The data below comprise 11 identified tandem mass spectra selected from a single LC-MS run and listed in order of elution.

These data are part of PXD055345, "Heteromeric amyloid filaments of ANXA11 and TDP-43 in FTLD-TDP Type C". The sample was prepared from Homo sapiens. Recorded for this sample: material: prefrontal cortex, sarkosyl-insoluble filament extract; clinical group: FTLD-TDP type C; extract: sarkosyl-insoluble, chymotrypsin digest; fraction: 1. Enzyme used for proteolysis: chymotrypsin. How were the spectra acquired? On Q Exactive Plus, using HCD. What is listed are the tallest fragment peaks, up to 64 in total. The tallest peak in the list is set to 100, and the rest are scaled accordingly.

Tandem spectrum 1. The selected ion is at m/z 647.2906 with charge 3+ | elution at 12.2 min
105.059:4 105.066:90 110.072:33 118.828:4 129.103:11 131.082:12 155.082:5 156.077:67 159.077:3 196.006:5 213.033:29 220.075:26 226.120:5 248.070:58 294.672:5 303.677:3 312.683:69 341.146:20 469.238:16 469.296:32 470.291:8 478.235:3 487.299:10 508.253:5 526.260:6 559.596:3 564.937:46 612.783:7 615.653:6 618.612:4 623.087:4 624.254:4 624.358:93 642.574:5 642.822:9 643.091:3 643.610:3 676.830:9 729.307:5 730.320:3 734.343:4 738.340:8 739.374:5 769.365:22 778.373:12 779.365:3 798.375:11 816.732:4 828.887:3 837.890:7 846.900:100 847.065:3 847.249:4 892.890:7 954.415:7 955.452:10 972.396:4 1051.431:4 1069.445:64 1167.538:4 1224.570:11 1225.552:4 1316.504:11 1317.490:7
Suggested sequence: SC[+57.0215]PGADKGPDTDDPRSKH
Estimated confidence: high
Not ruled out: none
Precursor neutral mass: 1938.850 Da
Ion assignments:
| m/z | ion |
|---|---|
| 846.900 | y16++ |
| 624.358 | y5 |
| 312.683 | y5++ |
| 156.077 | y1 |
| 248.070 | b2 |
| 564.937 | y16+++ |
| 110.072 | immonium H |
| 220.075 | a2 |
| 341.146 | internal PGAD |
| 469.238 | internal PGADK |
| 1316.504 | b13 |
| 1224.570 | y11 |
| 798.375 | y15++ |
| 955.452 | y8 |
| 676.830 | y12++ |
| 612.783 | y11++ |
| 892.890 | b17++ |
| 837.890 | y16-H2O++ |
| 526.260 | internal PGADKG |
| 226.120 | internal PGA |
| 155.082 | internal PG |
| 1167.538 | y10 |
| 734.343 | y13++ |
| 478.235 | y8++ |
| 303.677 | y5-H2O++ |

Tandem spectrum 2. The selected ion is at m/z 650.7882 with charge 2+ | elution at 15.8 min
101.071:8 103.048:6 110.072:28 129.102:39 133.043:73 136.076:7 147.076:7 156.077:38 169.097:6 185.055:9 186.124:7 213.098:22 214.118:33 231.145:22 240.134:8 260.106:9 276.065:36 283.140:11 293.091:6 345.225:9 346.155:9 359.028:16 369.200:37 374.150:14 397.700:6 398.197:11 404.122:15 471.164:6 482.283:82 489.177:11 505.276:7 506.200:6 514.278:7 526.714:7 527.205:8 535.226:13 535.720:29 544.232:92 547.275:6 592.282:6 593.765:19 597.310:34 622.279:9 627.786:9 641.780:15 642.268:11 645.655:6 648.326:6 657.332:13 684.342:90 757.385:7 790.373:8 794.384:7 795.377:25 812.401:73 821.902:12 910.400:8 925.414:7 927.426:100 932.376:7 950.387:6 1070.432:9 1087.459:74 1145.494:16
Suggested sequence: GGVC[+57.0215]DQSDIRGH
Estimated confidence: high
Not ruled out: none
Precursor neutral mass: 1299.562 Da
Ion assignments:
| m/z | ion |
|---|---|
| 927.426 | y8 |
| 544.232 | y9++ |
| 684.342 | y6 |
| 482.283 | y4 |
| 1087.459 | y9 |
| 133.043 | immonium C(cam) |
| 812.401 | y7 |
| 156.077 | y1 |
| 369.200 | y3 |
| 276.065 | internal C[+57.0215]D |
| 597.310 | y5 |
| 214.118 | b3 |
| 535.720 | y9-NH3++ |
| 110.072 | immonium H |
| 795.377 | y7-NH3 |
| 213.098 | y2 |
| 593.765 | y10++ |
| 1145.494 | b11 |
| 404.122 | internal C[+57.0215]DQ |
| 641.780 | precursor-H2O++ |
| 374.150 | b4 |
| 535.226 | y9-H2O++ |
| 489.177 | b5 |
| 1070.432 | y9-NH3 |
| 260.106 | internal VC[+57.0215] |
| 622.279 | y11++ |
| 346.155 | a4 |
| 910.400 | y8-NH3 |
| 101.071 | immonium Q |
| 186.124 | a3 |
| 932.376 | b9 |
| 794.384 | y7-H2O |
| 397.700 | y7-H2O++ |
| 471.164 | b5-H2O |

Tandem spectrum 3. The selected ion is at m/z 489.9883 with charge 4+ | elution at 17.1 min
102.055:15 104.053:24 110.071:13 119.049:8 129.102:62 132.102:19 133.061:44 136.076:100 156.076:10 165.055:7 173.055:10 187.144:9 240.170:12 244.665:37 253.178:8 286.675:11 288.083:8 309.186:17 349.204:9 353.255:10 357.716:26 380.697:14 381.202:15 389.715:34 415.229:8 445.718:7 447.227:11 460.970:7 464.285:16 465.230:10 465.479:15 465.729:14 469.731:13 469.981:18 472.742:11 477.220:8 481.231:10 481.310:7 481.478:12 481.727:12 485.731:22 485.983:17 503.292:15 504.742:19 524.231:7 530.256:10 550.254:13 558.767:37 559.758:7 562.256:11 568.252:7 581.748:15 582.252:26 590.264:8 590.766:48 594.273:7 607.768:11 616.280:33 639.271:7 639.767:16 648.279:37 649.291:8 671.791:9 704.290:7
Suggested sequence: KKIYEDGDDDM[+15.9949]KRTIN
Estimated confidence: high
Not ruled out: none
Precursor neutral mass: 1955.924 Da
Ion assignments:
| m/z | ion |
|---|---|
| 136.076 | immonium Y |
| 129.102 | b2++ |
| 590.766 | y10++ |
| 133.061 | y1 |
| 648.279 | y11++ |
| 558.767 | y10-CH4SO++ |
| 389.715 | y6++ |
| 616.280 | y11-CH4SO++ |
| 357.716 | y6-CH4SO++ |
| 582.252 | y10-NH3++ |
| 104.053 | immonium M |
| 485.731 | precursor-NH3++++ |
| 504.742 | y8++ |
| 485.983 | precursor-NH3++++ iso1 |
| 639.767 | y11-NH3++ |
| 581.748 | b10-NH3++ |
| 381.202 | y6-NH3++ |
| 102.055 | immonium E |
| 503.292 | y4 |
| 380.697 | b6-NH3++ |
| 240.170 | b2-NH3 |
| 447.227 | y7++ |
| 472.742 | y8-CH4SO++ |
| 562.256 | y9++ |
| 353.255 | b3-NH3 |
| 173.055 | internal DG |
| 530.256 | y9-CH4SO++ |
| 590.264 | b10++ |
| 288.083 | internal DGD |
| 415.229 | y7-CH4SO++ |
| 639.271 | y11-H2O++ |
| 524.231 | b9-NH3++ |
| 704.290 | y12-NH3++ |

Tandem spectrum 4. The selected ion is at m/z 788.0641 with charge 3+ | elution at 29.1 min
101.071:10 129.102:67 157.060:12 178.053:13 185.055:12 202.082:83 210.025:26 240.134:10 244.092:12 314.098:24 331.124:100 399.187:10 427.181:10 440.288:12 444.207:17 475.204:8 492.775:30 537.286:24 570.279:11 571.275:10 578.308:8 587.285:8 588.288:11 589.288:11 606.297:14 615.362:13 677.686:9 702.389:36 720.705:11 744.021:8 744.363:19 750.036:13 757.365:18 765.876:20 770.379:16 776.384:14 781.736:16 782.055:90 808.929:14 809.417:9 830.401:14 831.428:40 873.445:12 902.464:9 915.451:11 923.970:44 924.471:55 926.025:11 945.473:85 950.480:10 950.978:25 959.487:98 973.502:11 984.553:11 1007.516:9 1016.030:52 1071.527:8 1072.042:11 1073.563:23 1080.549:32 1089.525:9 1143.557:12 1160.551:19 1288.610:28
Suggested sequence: SNELATERSTAQKNESARQQL isolated at M+1
Estimated confidence: high
Not ruled out: none
Precursor neutral mass: 2361.170 Da (M+1 peak)
Ion assignments:
| m/z | ion |
|---|---|
| 331.124 | b3 |
| 959.487 | y17++ |
| 782.055 | precursor-NH3+++ |
| 945.473 | y8 |
| 202.082 | b2 |
| 924.471 | y16++ iso1 |
| 1016.030 | y18++ |
| 923.970 | y16++ |
| 831.428 | y7 |
| 702.389 | y6 |
| 1080.549 | y19++ |
| 1288.610 | b12 |
| 950.978 | y17-NH3++ |
| 537.286 | y9++ |
| 314.098 | b3-NH3 |
| 1073.563 | y9 |
| 765.876 | b14++ |
| 1160.551 | b11 |
| 757.365 | b14-NH3++ |
| 444.207 | b4 |
| 830.401 | b15++ |
| 808.929 | y14++ |
| 185.055 | b2-NH3 |
| 873.445 | y15++ |
| 244.092 | internal NE |
| 720.705 | y19+++ |
| 1072.042 | y19-NH3++ |
| 915.451 | y16-NH3++ |
| 101.071 | immonium Q |
| 950.480 | y17-H2O++ |
| 427.181 | b4-NH3 |
| 677.686 | y18+++ |
| 1007.516 | y18-NH3++ |

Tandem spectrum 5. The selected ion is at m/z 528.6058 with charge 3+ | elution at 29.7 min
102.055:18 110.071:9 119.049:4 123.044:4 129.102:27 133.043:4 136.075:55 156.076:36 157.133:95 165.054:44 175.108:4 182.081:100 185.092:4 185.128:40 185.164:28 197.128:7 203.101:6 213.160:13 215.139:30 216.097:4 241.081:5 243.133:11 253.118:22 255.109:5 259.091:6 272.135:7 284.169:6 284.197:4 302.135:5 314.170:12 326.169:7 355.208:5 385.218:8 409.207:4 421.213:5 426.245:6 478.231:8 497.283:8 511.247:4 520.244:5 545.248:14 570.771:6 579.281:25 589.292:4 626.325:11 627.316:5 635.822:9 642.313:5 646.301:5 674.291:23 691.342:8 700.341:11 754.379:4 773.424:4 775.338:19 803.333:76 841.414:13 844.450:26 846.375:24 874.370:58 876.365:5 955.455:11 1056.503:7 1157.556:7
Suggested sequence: AIEITTNSQEAAAKH
Estimated confidence: high
Not ruled out: none
Precursor neutral mass: 1582.796 Da
Ion assignments:
| m/z | ion |
|---|---|
| 157.133 | a2 |
| 185.128 | b2 |
| 156.076 | y1 |
| 579.281 | y11++ |
| 102.055 | immonium E |
| 841.414 | y8 |
| 314.170 | b3 |
| 955.455 | y9 |
| 626.325 | y6 |
| 700.341 | y13++ |
| 635.822 | y12++ |
| 110.071 | immonium H |
| 497.283 | y5 |
| 691.342 | y13-H2O++ |
| 478.231 | y9++ |
| 1056.503 | y10 |
| 1157.556 | y11 |
| 426.245 | y4 |
| 284.169 | y2 |
| 570.771 | y11-NH3++ |
| 355.208 | y3 |
| 520.244 | y10-NH3++ |
| 421.213 | y8++ |
| 754.379 | y7 |

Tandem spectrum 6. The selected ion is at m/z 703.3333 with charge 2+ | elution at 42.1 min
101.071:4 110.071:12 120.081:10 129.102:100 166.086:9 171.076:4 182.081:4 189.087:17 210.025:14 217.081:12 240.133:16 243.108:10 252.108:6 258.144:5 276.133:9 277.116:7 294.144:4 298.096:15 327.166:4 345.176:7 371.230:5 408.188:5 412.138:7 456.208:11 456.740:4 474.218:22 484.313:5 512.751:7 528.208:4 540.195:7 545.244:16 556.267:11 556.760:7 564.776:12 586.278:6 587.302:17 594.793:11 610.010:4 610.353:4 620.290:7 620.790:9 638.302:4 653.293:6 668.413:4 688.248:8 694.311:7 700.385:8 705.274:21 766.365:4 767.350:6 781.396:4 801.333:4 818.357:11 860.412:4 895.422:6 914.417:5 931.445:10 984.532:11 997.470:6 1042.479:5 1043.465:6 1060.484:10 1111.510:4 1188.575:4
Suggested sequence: SEKELIC[+57.0215]HNQF isolated at M+1
Estimated confidence: high
Not ruled out: none
Precursor neutral mass: 1404.652 Da (M+1 peak)
Ion assignments:
| m/z | ion |
|---|---|
| 474.218 | b4 |
| 705.274 | y5 |
| 189.087 | a2 |
| 587.302 | b5 |
| 240.133 | internal EK-H2O |
| 545.244 | y4 |
| 298.096 | internal C[+57.0215]H |
| 110.071 | immonium H |
| 217.081 | b2 |
| 456.208 | b4-H2O |
| 818.357 | y6 |
| 594.793 | y9++ |
| 556.267 | b9++ |
| 1060.484 | y8 |
| 931.445 | y7 |
| 120.081 | immonium F |
| 243.108 | internal NQ |
| 276.133 | y2-H2O |
| 620.790 | b10++ iso1 |
| 166.086 | y1 |
| 700.385 | b6 |
| 688.248 | y5-NH3 |
| 277.116 | y2-NH3 |
| 345.176 | b3 |
| 620.290 | b10++ |
| 412.138 | internal C[+57.0215]HN |
| 694.311 | precursor-NH3++ |
| 540.195 | internal C[+57.0215]HNQ |
| 252.108 | internal HN |
| 1043.465 | y8-NH3 |
| 586.278 | y9-NH3++ |
| 997.470 | b8 |
| 408.188 | y3 |
| 914.417 | y7-NH3 |
| 258.144 | internal EK |
| 371.230 | internal KEL |
| 484.313 | internal KELI |
| 1042.479 | y8-H2O |
| 327.166 | b3-H2O |
| 294.144 | y2 |
| 1111.510 | b9 |
| 1188.575 | y9 |
| 101.071 | immonium Q |
| 860.412 | b7 |
| 801.333 | y6-NH3 |

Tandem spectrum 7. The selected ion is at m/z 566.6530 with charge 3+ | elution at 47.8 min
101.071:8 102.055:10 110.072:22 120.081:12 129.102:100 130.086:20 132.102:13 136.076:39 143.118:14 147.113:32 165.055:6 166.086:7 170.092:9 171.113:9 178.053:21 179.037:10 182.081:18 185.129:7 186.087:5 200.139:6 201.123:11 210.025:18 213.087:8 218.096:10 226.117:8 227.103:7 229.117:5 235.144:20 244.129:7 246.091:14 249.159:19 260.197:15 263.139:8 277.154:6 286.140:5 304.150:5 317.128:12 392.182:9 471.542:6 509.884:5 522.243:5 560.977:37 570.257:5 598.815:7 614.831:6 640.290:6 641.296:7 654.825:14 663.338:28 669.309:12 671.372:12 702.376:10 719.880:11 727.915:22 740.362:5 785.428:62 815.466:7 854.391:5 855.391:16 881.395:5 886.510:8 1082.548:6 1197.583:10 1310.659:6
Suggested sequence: KDIIRQPSEEEIIK
Estimated confidence: high
Not ruled out: none
Precursor neutral mass: 1696.937 Da
Ion assignments:
| m/z | ion |
|---|---|
| 129.102 | y1-H2O |
| 785.428 | y13++ |
| 560.977 | precursor-NH3+++ |
| 147.113 | y1 |
| 663.338 | b11++ |
| 727.915 | y12++ |
| 130.086 | y1-NH3 |
| 260.197 | y2 |
| 654.825 | b11-NH3++ |
| 671.372 | y11++ |
| 719.880 | b12++ |
| 102.055 | immonium E |
| 226.117 | b2-H2O |
| 101.071 | immonium Q |
| 227.103 | b2-NH3 |
| 244.129 | b2 |
| 598.815 | b10++ |
| 614.831 | y10++ |

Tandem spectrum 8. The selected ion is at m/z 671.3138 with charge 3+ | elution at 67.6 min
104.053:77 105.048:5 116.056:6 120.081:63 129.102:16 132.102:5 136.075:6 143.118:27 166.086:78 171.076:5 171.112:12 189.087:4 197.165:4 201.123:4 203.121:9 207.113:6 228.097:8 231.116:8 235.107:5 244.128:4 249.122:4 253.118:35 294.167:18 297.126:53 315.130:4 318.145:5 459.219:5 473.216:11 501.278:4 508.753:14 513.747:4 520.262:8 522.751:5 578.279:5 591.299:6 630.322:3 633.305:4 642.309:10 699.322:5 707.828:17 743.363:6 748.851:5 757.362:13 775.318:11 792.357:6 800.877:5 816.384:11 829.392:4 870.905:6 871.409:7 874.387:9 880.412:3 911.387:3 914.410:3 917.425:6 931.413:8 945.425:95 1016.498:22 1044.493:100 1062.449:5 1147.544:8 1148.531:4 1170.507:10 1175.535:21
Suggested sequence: RHPEAKSSFDQMVSGTSF isolated at M+1
Estimated confidence: high
Not ruled out: none
Precursor neutral mass: 2010.920 Da (M+1 peak)
Ion assignments:
| m/z | ion |
|---|---|
| 166.086 | y1 |
| 104.053 | immonium M |
| 120.081 | immonium F |
| 253.118 | y2 |
| 294.167 | b2 |
| 707.828 | b12++ |
| 757.362 | b13++ |
| 642.309 | b11++ |
| 203.121 | internal MV-CO |
| 520.262 | b4 |
| 231.116 | internal MV |
| 871.409 | b16-H2O++ iso1 |
| 591.299 | b5 |
| 870.905 | b16-H2O++ |
| 578.279 | b10++ |
| 800.877 | b14++ |
| 235.107 | y2-H2O |
| 171.076 | internal TS-H2O |
| 699.322 | b12-NH3++ |
| 748.851 | b13-NH3++ |
| 318.145 | internal MVS |
| 189.087 | internal TS |
| 633.305 | b11-H2O++ |
| 829.392 | b15++ |
| 244.128 | internal VSG |

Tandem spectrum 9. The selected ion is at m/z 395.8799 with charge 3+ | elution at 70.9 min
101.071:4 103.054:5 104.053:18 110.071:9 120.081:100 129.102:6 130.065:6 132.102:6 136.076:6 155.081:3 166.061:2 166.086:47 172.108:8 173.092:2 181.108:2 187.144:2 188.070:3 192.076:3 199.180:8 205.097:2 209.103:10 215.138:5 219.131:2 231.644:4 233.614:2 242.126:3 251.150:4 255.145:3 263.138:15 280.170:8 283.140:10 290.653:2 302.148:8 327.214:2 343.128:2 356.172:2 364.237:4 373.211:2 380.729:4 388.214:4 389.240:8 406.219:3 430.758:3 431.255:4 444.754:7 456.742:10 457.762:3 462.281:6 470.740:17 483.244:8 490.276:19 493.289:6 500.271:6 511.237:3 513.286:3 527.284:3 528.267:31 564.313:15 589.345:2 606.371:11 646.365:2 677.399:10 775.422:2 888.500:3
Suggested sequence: NKLHIPGQMF isolated at M+1
Estimated confidence: high
Not ruled out: none
Precursor neutral mass: 1184.618 Da (M+1 peak)
Ion assignments:
| m/z | ion |
|---|---|
| 120.081 | immonium F |
| 166.086 | y1 |
| 104.053 | immonium M |
| 606.371 | b5 |
| 283.140 | internal PGQ |
| 110.071 | immonium H |
| 444.754 | b8++ |
| 493.289 | b4 |
| 251.150 | internal LH |
| 364.237 | internal LHI |
| 380.729 | b7++ |
| 101.071 | immonium Q |
| 155.081 | internal PG |
| 888.500 | b8 |
| 527.284 | y9-NH3++ |
| 589.345 | b5-NH3 |

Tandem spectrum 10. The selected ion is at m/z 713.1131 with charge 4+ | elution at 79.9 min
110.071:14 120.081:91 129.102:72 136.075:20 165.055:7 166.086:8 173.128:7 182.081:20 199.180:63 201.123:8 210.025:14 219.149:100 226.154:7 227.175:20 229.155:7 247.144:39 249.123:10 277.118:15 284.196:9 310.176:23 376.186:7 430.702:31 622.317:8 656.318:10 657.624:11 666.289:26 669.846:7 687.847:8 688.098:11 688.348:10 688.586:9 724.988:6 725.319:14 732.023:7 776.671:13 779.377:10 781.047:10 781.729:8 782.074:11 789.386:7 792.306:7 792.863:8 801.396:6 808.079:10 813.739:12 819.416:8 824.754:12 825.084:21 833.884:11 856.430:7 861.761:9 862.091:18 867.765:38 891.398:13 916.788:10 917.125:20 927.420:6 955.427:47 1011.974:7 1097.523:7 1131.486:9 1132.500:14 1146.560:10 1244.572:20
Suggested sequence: VFEETVNGRKLTDIINNDHENVKY isolated at M+2
Estimated confidence: fairly high
Not ruled out: none
Precursor neutral mass: 2848.423 Da (M+2 peak)
Ion assignments:
| m/z | ion |
|---|---|
| 219.149 | a2 |
| 120.081 | immonium F |
| 247.144 | b2 |
| 867.765 | y22+++ |
| 310.176 | y2 |
| 825.084 | y21+++ iso1 |
| 917.125 | y23+++ iso1 |
| 182.081 | y1 |
| 136.075 | immonium Y |
| 1132.500 | y9 |
| 110.071 | immonium H |
| 813.739 | b21+++ |
| 824.754 | y21+++ |
| 688.098 | y23++++ iso1 |
| 688.348 | y23++++ iso2 |
| 916.788 | y23+++ |
| 687.847 | y23++++ |
| 376.186 | b3 |
| 789.386 | y6 |

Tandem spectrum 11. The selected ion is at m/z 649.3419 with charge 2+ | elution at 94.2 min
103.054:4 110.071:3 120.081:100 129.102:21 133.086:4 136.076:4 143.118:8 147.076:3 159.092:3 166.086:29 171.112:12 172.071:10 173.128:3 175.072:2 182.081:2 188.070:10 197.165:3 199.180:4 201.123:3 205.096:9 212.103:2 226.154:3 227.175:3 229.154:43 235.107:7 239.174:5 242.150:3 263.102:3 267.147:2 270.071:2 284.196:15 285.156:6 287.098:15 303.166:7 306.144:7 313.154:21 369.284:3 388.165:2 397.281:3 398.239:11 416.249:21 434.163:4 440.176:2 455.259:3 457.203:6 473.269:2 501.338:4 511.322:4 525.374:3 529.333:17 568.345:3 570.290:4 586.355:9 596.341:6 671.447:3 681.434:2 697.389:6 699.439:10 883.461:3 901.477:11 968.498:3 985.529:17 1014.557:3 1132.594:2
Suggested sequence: SSKIIGINGDFF
Estimated confidence: high
Not ruled out: none
Precursor neutral mass: 1296.669 Da
Ion assignments:
| m/z | ion |
|---|---|
| 120.081 | immonium F |
| 166.086 | y1 |
| 313.154 | y2 |
| 416.249 | b4 |
| 985.529 | b10 |
| 529.333 | b5 |
| 287.098 | internal NGD |
| 284.196 | internal IIG |
| 171.112 | internal IG |
| 398.239 | b4-H2O |
| 699.439 | b7 |
| 172.071 | internal NG |
| 586.355 | b6 |
| 143.118 | internal IG-CO |
| 235.107 | internal DF-CO |
| 303.166 | b3 |
| 285.156 | b3-H2O |
| 434.163 | internal NGDF |
| 501.338 | a5 |
| 511.322 | b5-H2O |
| 199.180 | internal II-CO |
| 263.102 | internal DF |
| 671.447 | a7 |
| 568.345 | b6-H2O |
| 968.498 | b10-NH3 |
| 147.076 | a2 |
| 397.281 | internal IIGI |
| 227.175 | internal II |
| 681.434 | b7-H2O |
| 1132.594 | b11 |
| 175.072 | b2 |